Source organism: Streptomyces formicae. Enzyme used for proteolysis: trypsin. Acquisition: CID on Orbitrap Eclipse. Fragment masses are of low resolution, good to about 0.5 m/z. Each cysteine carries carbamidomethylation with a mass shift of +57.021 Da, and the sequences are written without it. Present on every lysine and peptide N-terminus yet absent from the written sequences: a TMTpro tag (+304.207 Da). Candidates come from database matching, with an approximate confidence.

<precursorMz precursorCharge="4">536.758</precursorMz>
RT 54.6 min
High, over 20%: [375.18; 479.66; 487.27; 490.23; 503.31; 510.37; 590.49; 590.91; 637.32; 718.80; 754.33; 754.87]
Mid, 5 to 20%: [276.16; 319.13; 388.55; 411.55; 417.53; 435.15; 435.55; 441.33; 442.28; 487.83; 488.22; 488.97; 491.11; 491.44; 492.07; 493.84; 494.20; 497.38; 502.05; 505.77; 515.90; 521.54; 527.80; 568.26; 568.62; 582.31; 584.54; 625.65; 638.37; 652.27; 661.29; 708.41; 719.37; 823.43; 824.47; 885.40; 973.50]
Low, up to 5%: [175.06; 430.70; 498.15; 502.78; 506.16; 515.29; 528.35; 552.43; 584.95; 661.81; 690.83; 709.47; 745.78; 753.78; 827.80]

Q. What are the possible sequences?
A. HPDWHGESADAFDVTR [very strong, 99%]

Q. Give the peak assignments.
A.
175.06 y1
276.16 y2
319.13 y5(2+)
375.18 y3
417.53 b8(3+)
441.33 b9(3+)
479.66 b10(3+)
490.23 y4
491.11 y4+i
503.31 b11(3+)
568.26 y15(3+)
582.31 b7(2+)
584.54 y11(2+)
590.91 b13(3+)
637.32 y5
638.37 y5+i
661.29 b9(2+)
708.41 y6
709.47 y6+i
718.80 b10(2+)
754.33 b11(2+)
823.43 y7
824.47 y7+i
827.80 b12(2+)
885.40 b13(2+)

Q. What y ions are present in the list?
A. y1, y2, y3, y4, y5, y6, y7, y11 and y15.